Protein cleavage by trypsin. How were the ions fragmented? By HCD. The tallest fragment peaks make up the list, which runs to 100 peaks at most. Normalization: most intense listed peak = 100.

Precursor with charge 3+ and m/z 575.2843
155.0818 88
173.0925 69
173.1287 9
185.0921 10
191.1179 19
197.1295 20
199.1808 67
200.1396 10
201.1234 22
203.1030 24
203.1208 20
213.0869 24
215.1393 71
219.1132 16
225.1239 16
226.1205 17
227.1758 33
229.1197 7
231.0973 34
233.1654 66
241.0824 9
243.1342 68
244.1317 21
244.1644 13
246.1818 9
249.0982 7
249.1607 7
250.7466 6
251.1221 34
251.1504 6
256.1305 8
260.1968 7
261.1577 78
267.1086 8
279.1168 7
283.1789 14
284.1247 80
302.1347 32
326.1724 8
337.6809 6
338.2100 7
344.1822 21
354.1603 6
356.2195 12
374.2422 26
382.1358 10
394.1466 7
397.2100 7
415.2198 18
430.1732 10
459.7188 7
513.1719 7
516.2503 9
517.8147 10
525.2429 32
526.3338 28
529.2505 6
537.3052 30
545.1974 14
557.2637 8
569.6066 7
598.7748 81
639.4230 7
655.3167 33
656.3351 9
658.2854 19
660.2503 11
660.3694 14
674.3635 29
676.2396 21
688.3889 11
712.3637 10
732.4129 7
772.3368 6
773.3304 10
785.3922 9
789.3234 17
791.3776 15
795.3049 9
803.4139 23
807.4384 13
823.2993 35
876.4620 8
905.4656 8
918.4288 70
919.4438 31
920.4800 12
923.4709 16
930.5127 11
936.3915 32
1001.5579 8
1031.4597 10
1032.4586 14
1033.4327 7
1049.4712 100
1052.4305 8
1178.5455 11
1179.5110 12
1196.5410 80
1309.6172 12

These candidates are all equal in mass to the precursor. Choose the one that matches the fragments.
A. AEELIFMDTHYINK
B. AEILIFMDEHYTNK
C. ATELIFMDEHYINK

Best fit: C

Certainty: 99%
Peak labels: 261.1577 (y2) | 374.2422 (y3) | 537.3052 (y4) | 674.3635 (y5) | 337.6809 (y5++) | 803.4139 (y6) | 918.4288 (y7) | 459.7188 (y7++) | 1049.4712 (y8) | 525.2429 (y8++) | 1196.5410 (y9) | 598.7748 (y9++) | 1309.6172 (y10) | 655.3167 (y10++) | 173.0925 (b2) | 302.1347 (b3) | 415.2198 (b4) | 244.1317 (y2-NH3) | 785.3922 (y6-H2O) | 1031.4597 (y8-H2O) | 1178.5455 (y9-H2O) | 1179.5110 (y9-NH3) | 155.0818 (b2-H2O) | 284.1247 (b3-H2O) | 397.2100 (b4-H2O) | 1032.4586 (b9-H2O) | 569.6066 (p-NH3+++) | 199.1808 (internal-LI-CO) | 203.1030 (internal-TE-CO) | 213.0869 (internal-TE-H2O) | 215.1393 (internal-EL-CO) | 225.1239 (internal-EL-H2O) | 227.1758 (internal-LI) | 231.0973 (internal-TE) | 243.1342 (internal-EL) | 249.0982 (internal-EH-H2O) | 251.1221 (internal-FM-CO) | 267.1086 (internal-EH) | 279.1168 (internal-FM) | 326.1724 (internal-TEL-H2O) | 338.2100 (internal-ELI-H2O) | 344.1822 (internal-TEL) | 356.2195 (internal-ELI) | 382.1358 (internal-DEH) | 394.1466 (internal-FMD) | 430.1732 (internal-EHY) | 545.1974 (internal-DEHY)